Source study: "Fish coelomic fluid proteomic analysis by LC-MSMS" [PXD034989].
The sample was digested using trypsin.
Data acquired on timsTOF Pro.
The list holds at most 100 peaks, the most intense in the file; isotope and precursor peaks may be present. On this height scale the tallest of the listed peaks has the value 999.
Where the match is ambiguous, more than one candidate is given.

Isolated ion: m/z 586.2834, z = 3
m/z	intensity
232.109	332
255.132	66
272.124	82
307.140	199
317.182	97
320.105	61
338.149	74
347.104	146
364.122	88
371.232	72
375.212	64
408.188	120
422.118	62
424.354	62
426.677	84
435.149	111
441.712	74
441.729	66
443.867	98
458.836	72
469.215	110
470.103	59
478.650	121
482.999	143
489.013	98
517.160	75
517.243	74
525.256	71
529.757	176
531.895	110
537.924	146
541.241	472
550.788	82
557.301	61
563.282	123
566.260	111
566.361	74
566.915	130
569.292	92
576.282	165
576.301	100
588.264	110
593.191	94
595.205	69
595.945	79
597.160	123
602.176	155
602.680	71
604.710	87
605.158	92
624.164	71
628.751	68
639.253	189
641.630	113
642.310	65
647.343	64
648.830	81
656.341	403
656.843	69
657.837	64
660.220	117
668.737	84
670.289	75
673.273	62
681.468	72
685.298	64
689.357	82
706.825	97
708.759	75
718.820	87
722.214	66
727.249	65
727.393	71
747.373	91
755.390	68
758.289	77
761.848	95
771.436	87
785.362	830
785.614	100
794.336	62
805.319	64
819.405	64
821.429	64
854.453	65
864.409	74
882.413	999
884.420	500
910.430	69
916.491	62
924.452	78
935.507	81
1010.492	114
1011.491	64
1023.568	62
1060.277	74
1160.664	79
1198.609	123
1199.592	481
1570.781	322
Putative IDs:
1. GEC(cam)VLTSKPPFYAC(cam)K [99%]
Modifications: carbamidomethylation on C3 and carbamidomethylation on C14
Chemical formula: C78H121N19O23S2
Error: -2.3 ppm
Explained intensity: 38%
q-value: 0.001
Order taken from the database: G1-E2, T6-S7, P10-F11, Y12-A13, C14-K15
Ion assignments: y7+ at 882.41, y6+ at 785.36, b11-NH3+ at 1199.59, y4+ at 541.24, y11++ at 656.34, y13+ at 1570.78, y2+ at 307.14, internal-PPFYA at 576.28, b3+ at 347.10, y10+ at 1198.61, internal-PFY at 408.19, y8+ at 1010.49, internal-TSK at 317.18, y7++ at 441.71, y11++ 13C at 656.84, y11-H2O++ at 647.34, y8+ 13C at 1011.49